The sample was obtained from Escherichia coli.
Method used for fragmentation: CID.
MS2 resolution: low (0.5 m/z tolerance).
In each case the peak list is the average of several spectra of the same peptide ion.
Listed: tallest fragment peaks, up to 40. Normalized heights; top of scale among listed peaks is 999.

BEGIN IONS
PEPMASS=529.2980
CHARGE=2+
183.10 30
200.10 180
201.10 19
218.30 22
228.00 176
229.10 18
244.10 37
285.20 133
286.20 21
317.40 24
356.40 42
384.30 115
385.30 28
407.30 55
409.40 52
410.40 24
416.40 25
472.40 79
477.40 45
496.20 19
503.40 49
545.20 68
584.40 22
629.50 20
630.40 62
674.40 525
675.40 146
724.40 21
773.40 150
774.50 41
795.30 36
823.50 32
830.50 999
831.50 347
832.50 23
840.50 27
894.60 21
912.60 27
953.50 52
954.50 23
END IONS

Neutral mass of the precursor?
M = (m/z − 1.00728) × 2 = 1056.581 Da.

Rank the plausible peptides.
1. NLGVEEVVAK: confident

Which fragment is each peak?
y2	218.30
y3	317.40
y4	416.40
y6	674.40
y7	773.40
y8	830.50
y9 2+	472.40
b2	228.00
b3	285.20
b4	384.30
b8	840.50
b5-NH3	496.20
b7-NH3	724.40
b8-NH3	823.50
b9-NH3	894.60
a4	356.40
a2 or y2-H2O	200.10
b4 isotope	385.30
y6 isotope	675.40
y7 isotope	774.50
y8 isotope	831.50

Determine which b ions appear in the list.
b2, b3, b4 and b8.